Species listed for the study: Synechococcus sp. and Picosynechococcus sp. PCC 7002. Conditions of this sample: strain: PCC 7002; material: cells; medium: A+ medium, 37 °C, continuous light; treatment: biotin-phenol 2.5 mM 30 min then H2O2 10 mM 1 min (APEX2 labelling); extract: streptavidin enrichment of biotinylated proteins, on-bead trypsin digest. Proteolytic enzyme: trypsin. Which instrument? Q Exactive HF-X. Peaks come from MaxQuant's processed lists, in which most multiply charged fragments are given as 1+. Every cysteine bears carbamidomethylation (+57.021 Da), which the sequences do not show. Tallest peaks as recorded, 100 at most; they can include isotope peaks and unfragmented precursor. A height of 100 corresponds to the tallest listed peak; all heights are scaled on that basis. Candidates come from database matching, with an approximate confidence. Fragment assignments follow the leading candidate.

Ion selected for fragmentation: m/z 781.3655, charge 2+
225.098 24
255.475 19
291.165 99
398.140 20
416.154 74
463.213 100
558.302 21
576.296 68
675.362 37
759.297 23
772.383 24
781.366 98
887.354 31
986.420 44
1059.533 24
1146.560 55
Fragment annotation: 291.165 -> y3 | 463.213 -> y5 | 576.296 -> y6 | 675.362 -> y7 | 1059.533 -> y10 | 1146.560 -> y11 | 416.154 -> b3 | 759.297 -> b6 | 887.354 -> b7 | 986.420 -> b8 | 398.140 -> b3-H2O | 225.098 -> int(HS)
ID: YDHSQQQVLGDGSK [0.99]
Formula: C65H100N20O25
Theoretical neutral mass: 1560.7168 Da
Precursor error: -0.3 ppm
Bond coverage: 7 of 13
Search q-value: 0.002
From protein: Cytochrome f (petA, P26293)
Position in protein: 94-107
Precursor neutral mass: 1560.716 Da
Residues the ladder does not order: Y1-H3, G10-D11, G12-K14